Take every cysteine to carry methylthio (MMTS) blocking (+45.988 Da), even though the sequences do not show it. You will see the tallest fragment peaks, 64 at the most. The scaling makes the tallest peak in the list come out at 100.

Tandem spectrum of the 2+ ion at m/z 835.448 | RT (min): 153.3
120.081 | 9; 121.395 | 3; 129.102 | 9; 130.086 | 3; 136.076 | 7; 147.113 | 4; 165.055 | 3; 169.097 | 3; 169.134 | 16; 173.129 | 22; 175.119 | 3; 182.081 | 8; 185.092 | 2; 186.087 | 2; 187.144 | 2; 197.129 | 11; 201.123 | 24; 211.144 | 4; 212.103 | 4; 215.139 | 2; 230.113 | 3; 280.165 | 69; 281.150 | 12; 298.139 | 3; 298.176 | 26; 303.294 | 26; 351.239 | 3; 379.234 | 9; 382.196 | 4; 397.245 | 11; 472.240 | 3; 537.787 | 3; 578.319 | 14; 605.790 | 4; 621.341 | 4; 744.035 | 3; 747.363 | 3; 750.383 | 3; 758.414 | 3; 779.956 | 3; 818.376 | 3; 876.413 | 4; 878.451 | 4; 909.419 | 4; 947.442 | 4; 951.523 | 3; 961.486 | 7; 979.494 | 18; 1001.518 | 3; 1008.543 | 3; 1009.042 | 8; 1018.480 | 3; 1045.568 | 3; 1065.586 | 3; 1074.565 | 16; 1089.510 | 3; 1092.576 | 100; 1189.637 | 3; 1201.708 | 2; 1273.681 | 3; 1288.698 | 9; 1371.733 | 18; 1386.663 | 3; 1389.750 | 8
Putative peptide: KFTLMEQTLPVTVY (high)
Modified residues: none | Elemental formula: C78H124N16O22S | Calculated monoisotopic mass: 1668.8797 Da | Intensity explained: 76% | Bonds covered: 9 of 13 | Species: Mus musculus | Precursor neutral mass: 1668.881 Da
Fragment ions:
- 182.081: y1
- 281.150: y2
- 382.196: y3
- 578.319: y5
- 621.341: b5
- 750.383: b6
- 878.451: b7
- 979.494: b8
- 1092.576: b9
- 1189.637: b10
- 1288.698: b11
- 1389.750: b12
- 961.486: b8-H2O
- 1074.565: b9-H2O
- 537.787: b9-H2O++
- 1371.733: b12-H2O
- 169.134: internal-PV-CO
- 173.129: internal-VT-CO
- 187.144: internal-TL-CO
- 197.129: internal-PV
- 201.123: internal-VT
- 211.144: internal-LP
- 212.103: internal-QT-H2O
- 215.139: internal-TL
- 230.113: internal-QT
- 280.165: internal-PVT-H2O
- 298.176: internal-PVT
- 397.245: internal-PVTV
- 472.240: internal-EQTL
- 120.081: immonium F
- 136.076: immonium Y

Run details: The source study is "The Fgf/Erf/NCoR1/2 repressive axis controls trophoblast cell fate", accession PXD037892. The biological source of the sample is Mus musculus. Enzyme: trypsin. The fragments were produced by HCD.